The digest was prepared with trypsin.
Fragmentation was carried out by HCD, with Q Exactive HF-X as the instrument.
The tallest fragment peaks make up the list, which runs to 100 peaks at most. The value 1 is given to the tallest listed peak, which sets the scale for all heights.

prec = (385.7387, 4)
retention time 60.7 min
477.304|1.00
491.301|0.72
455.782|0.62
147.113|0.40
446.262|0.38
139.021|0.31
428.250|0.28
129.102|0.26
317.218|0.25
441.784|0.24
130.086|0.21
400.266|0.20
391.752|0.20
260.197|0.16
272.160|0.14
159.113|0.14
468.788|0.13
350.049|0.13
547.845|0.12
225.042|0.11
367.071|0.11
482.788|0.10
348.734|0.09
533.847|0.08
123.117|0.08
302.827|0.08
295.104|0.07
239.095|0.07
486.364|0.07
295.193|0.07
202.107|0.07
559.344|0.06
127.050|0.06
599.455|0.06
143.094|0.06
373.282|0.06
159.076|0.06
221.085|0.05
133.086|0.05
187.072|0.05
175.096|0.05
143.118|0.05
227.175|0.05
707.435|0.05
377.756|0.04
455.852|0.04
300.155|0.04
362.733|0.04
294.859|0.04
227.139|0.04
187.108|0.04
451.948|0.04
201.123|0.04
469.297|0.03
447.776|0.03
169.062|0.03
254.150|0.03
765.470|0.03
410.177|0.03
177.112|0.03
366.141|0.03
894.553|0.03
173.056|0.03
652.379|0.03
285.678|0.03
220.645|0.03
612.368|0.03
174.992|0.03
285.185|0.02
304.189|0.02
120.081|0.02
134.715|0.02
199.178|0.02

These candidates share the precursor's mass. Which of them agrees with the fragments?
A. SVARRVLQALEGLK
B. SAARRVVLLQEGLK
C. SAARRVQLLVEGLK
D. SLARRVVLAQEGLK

The peptide is SVARRVLQALEGLK (A).

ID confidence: confident
Assignments:
129.102 → y1-H2O
130.086 → y1-NH3
147.113 → y1
159.076 → int. EG-CO
159.113 → y3 2+
169.062 → int. EG-H2O
187.072 → int. EG
187.108 → b2
260.197 → y2
285.678 → b5 2+
300.155 → int. LEG
304.189 → b8 3+
317.218 → y3
391.752 → b7 2+
428.250 → y4-H2O
446.262 → y4
451.948 → y12 3+
455.782 → b8 2+
482.788 → b9-NH3 2+
491.301 → b9 2+
547.845 → b10 2+
559.344 → y5
612.368 → b11 2+
765.470 → b7-NH3